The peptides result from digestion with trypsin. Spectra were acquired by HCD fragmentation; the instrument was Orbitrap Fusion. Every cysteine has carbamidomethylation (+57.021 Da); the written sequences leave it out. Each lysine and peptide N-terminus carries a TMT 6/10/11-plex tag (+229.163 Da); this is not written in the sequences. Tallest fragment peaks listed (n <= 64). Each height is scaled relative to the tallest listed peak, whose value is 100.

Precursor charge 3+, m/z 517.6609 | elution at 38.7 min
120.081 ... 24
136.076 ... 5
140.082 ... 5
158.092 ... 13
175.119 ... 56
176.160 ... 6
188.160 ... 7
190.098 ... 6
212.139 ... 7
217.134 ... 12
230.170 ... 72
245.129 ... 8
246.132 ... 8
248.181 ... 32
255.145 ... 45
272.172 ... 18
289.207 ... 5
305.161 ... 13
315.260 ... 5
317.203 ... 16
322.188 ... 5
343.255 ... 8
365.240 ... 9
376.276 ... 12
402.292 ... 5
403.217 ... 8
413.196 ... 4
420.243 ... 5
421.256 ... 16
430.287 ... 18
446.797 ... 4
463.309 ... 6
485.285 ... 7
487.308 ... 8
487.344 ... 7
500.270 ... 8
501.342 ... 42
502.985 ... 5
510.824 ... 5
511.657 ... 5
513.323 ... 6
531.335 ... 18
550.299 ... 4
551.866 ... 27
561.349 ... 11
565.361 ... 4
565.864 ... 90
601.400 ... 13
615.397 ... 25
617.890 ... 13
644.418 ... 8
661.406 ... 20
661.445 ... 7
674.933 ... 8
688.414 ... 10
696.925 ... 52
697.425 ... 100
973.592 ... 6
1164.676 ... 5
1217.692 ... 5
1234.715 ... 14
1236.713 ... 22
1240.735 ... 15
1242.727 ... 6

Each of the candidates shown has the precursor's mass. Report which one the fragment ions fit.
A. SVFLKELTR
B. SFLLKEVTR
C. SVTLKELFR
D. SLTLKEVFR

Candidate D. Series b and y, matched ions: 3 for A, 3 for B, 5 for C and 14 for D.

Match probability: 99%
Peaks accounted for:
* 175.119 = y1
* 322.188 = y2
* 421.256 = y3
* 550.299 = y4
* 510.824 = y6(2+)
* 561.349 = y7(2+)
* 617.890 = y8(2+)
* 317.203 = b1
* 430.287 = b2
* 531.335 = b3
* 644.418 = b4
* 501.342 = b5(2+)
* 565.864 = b6(2+)
* 615.397 = b7(2+)
* 158.092 = y1-17
* 305.161 = y2-17
* 513.323 = b3-18
* 289.207 = a1
* 402.292 = a2
* 511.657 = parent-18(3+)
* 120.081 = immonium F
* 230.170 = tag ion